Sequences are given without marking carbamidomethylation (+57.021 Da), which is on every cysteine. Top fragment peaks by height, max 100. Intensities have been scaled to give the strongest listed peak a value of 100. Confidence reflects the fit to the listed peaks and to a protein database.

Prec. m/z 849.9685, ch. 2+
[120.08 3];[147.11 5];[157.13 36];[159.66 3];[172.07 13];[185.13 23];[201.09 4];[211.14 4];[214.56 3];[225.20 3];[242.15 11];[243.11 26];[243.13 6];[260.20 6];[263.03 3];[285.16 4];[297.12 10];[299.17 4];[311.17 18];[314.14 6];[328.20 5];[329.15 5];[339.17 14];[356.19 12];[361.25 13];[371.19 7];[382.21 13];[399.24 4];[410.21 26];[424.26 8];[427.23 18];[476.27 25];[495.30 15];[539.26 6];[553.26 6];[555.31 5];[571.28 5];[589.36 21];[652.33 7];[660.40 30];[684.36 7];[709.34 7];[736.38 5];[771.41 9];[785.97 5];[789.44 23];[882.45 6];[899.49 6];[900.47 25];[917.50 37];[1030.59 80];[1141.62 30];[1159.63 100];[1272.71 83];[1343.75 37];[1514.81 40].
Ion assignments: 147.11 (y(1)), 157.13 (a(2)), 172.07 (internal GN), 185.13 (b(2)), 201.09 (internal EA), 242.15 (b(3)), 243.11 (internal GNA), 243.13 (internal LE), 260.20 (y(2)), 285.16 (internal IGN), 328.20 (a(4)), 329.15 (internal QEA), 339.17 (b(4)-NH3), 356.19 (b(4)), 361.25 (y(3)), 371.19 (internal ELQ), 399.24 (a(5)), 410.21 (b(5)-NH3), 427.23 (b(5)), 476.27 (y(4)), 589.36 (y(5)), 652.33 (b(7)-NH3), 660.40 (y(6)), 789.44 (y(7)), 899.49 (y(8)-H2O), 900.47 (y(8)-NH3), 917.50 (y(8)), 1030.59 (y(9)), 1141.62 (y(10)-H2O), 1159.63 (y(10)), 1272.71 (y(11)), 1343.75 (y(12)), 1514.81 (y(14))
Candidate peptides:
  AIGNALELQEAIDTLK (near certain, 99%)
Mods: none | Elemental formula: C74H127N19O26 | Theoretical neutral mass: 1697.9200 Da | Backbone bonds with an ion: 14 of 15 | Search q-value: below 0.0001 | Organism: Staphylococcus aureus

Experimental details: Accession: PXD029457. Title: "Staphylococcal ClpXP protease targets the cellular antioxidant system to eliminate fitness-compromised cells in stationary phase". Sample source (organism): Staphylococcus aureus. Proteolysis: trypsin. Tandem mass spectra were obtained on Orbitrap Fusion Lumos.